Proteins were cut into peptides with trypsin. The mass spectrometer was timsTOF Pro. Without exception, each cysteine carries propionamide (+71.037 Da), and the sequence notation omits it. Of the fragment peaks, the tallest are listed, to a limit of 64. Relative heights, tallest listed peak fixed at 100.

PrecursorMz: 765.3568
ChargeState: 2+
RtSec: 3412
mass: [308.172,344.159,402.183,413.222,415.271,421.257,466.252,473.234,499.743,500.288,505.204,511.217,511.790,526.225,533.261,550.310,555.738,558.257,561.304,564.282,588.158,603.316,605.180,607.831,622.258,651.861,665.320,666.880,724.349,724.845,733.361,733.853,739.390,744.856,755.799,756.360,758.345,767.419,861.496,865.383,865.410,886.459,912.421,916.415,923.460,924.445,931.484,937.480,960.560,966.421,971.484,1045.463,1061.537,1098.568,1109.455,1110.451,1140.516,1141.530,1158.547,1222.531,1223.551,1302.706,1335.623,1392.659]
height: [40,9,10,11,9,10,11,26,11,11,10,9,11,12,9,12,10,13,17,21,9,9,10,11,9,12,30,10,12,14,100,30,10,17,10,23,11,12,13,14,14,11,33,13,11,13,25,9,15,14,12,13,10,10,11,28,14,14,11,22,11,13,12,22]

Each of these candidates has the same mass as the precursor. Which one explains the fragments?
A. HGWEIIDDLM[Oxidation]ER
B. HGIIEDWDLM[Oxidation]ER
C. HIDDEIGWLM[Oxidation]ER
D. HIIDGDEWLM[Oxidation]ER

The answer is B. Series b and y, matched ions: 4 for A, 10 for B, 3 for C and 4 for D.

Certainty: 0.99
Annotation: y4 564.282, y6 +WD 865.383, y8 +ED 1109.455, y9 +I 1222.531, y10 +I 1335.623, y11 +G 1392.659, b3 +HGI 308.172, b4 +I 421.257, b6 +ED 665.320, b8 +WD 966.421, y7-CH4SO 916.415, y8-CH4SO 1045.463, y9-CH4SO 1158.547, precursor-CH4SO++ 733.361, precursor-H2O++ 756.360